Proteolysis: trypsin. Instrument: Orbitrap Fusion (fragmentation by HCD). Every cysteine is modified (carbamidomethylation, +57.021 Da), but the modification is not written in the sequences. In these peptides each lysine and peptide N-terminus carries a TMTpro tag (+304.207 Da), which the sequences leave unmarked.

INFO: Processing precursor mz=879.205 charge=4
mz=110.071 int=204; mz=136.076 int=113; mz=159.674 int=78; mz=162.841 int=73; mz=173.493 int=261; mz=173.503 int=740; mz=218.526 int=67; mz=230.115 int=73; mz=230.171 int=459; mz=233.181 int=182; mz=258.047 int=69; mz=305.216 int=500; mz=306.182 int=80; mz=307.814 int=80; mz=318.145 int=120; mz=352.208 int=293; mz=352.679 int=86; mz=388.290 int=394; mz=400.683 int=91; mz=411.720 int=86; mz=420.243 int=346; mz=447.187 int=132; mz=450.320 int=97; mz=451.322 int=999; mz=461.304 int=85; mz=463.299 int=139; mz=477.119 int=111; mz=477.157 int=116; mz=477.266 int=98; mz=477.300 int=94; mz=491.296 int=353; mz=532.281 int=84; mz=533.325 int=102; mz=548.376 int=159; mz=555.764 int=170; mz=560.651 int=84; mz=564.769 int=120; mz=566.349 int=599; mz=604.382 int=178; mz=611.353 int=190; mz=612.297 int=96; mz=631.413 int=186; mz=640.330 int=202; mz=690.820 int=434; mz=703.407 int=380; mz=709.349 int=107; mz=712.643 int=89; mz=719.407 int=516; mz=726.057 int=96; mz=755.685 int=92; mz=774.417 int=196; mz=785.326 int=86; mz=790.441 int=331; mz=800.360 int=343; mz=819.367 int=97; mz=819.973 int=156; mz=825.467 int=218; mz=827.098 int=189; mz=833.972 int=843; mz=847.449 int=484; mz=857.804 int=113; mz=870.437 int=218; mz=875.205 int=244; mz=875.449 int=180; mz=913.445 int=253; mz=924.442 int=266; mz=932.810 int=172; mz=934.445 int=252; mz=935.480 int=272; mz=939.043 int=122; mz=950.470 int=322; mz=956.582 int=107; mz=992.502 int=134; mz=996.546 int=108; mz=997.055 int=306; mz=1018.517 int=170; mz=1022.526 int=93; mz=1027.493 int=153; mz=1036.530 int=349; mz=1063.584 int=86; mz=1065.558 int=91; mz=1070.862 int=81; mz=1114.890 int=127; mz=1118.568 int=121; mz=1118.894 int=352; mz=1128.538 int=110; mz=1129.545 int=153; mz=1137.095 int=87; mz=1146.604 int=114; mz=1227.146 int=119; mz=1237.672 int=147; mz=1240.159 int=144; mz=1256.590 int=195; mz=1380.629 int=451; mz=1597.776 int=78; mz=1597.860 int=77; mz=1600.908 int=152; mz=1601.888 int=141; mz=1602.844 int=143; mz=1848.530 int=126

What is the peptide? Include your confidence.
WLDESTPTKPIDNNACLCSHDK
Conf.: 0.99
Lower-ranked matches: none close

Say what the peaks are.
451.322 y1, 833.972 b9++, 566.349 y2, 719.407 b3, 305.216 whole tag, 703.407 y3, 491.296 b1, 1036.530 b6, 790.441 y4, 950.470 y5, 352.208 y3++, 935.480 b5, 924.442 y13++, 110.071 Imm-H, 631.413 int. PTK, 604.382 b2, 1018.517 b6-H2O, 463.299 a1, 939.043 b11++, 996.546 b12++, 956.582 int. PTKPID, 819.367 y11++, 612.297 y7++, 532.281 y6++

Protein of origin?
Ubiquitin carboxyl-terminal hydrolase 48 (Usp48, Q3V0C5), residues 496 to 517.

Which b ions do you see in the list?
b1, b2, b3, b5, b6, b9, b11 and b12.

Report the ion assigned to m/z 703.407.
The peak at m/z 703.407 comes from y3, that is, the last 3 residues (HDK), charge 1+.

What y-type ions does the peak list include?
y1, y2, y3, y4, y5, y6, y7, y11 and y13.